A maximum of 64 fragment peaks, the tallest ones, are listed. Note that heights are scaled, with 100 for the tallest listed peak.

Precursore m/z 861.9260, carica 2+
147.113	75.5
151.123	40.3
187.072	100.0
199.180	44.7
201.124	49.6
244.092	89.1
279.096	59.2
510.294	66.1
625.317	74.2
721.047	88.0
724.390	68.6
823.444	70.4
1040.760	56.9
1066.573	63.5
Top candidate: GEDQEVELVVDYISK (90%)
Modified residues: none | Elemental formula: C75H119N17O29 | Mass error: +0.9 ppm | Explained intensity: 69% | Backbone bonds with an ion: 6 of 14 | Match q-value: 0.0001 | Neutral mass: 1721.837 Da | Residues the ladder does not order: G1-E2, D3-L8, Y12-S14
Explained peaks: 187.072 = b2; 244.092 = int(DQ); 147.113 = y1; 625.317 = y5; 823.444 = y7; 724.390 = y6; 510.294 = y4; 279.096 = int(DY); 201.124 = int(IS)

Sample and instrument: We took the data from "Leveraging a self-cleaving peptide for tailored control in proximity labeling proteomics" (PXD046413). Sample: Homo sapiens. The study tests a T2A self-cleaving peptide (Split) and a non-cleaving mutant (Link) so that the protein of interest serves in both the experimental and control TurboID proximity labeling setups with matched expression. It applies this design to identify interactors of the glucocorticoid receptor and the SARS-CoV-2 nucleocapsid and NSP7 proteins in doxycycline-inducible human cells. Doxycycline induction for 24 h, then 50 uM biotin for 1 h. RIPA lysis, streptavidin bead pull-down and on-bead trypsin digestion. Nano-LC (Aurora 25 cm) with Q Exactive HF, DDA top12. Sample details: material: cells; extract: streptavidin pull-down of biotinylated proteins. The digest was prepared with trypsin. Run on Q Exactive HF. Fragments with a clear isotope pattern were recalculated as singly charged ions.